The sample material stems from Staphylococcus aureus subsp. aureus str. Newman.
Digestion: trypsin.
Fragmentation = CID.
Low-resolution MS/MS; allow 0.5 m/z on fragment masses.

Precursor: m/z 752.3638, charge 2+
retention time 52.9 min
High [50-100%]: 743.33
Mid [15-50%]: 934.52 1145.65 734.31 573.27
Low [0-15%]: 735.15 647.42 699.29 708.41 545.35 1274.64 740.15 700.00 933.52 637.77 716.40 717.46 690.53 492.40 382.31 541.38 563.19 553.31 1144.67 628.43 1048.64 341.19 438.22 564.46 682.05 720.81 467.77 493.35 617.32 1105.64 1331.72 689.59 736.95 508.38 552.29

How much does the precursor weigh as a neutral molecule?
1502.713 Da; that is (m/z − 1.00728) times 2.

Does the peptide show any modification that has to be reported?
Affirmative: a heavy SILAC label on K13.

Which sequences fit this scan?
{"QTEPNPEYYGVAK(+8.01)": "very strong, 99%"}

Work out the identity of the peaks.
{"341.19": "b3-H2O", "382.31": "y4", "438.22": "b4-H2O", "545.35": "y5", "552.29": "b5-H2O", "553.31": "b5-NH3", "573.27": "y10++", "637.77": "y11++", "708.41": "y6", "743.33": "precursor-H2O++", "934.52": "y8", "1048.64": "y9", "1145.65": "y10", "1274.64": "y11", "1331.72": "b12-H2O"}

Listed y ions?
y4, y5, y6, y8, y9, y10 and y11.

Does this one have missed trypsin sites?
No, none.